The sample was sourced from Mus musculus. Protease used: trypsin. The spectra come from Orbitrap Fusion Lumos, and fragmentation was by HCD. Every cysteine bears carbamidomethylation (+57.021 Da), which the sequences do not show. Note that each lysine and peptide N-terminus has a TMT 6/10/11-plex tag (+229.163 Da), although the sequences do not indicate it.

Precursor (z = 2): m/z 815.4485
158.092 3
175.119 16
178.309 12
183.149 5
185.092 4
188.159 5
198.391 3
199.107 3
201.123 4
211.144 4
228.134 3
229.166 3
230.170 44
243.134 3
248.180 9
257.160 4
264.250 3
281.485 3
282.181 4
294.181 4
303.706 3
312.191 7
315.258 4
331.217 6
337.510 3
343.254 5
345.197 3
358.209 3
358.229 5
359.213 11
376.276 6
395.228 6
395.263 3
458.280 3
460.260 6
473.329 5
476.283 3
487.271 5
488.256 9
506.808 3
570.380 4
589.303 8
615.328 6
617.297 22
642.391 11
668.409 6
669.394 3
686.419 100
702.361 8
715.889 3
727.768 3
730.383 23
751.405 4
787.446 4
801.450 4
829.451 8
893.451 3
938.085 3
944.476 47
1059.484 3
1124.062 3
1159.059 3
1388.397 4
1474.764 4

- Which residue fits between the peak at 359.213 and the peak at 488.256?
  gap=129.043; residue=glutamate (E); residue mass=129.043

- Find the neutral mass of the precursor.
  The value is 1628.882 Da, the product of (m/z − 1.00728) and 2.

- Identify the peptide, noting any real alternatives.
  EEELVDPLTTVR (confidence 99%)

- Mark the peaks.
  158.092 [y(1)-NH3+], 175.119 [y(1)+], 183.149 [internal PL-CO], 201.123 [internal TV], 211.144 [internal PL], 230.170 [whole tag], 243.134 [internal EL], 257.160 [y(2)-NH3+], 294.181 [internal PLT-H2O], 312.191 [internal PLT], 331.217 [a(1)+], 358.209 [y(3)-NH3+], 359.213 [b(1)+], 460.260 [a(2)+], 476.283 [y(4)+], 488.256 [b(2)+], 589.303 [a(3)+], 617.297 [b(3)+], 668.409 [y(6)-H2O+], 669.394 [y(6)-NH3+], 686.419 [y(6)+], 730.383 [b(4)+], 801.450 [y(7)+], 829.451 [b(5)+], 944.476 [b(6)+]

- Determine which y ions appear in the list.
  y1, y4, y6 and y7.

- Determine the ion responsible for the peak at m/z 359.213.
  The peak at m/z 359.213 belongs to b(1)+, i.e. the first residue (E), charge 1+.

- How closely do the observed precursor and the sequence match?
  Since the calculated m/z is 815.4485, the error works out to 0.0 ppm.

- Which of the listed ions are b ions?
  b1, b2, b3, b4, b5 and b6.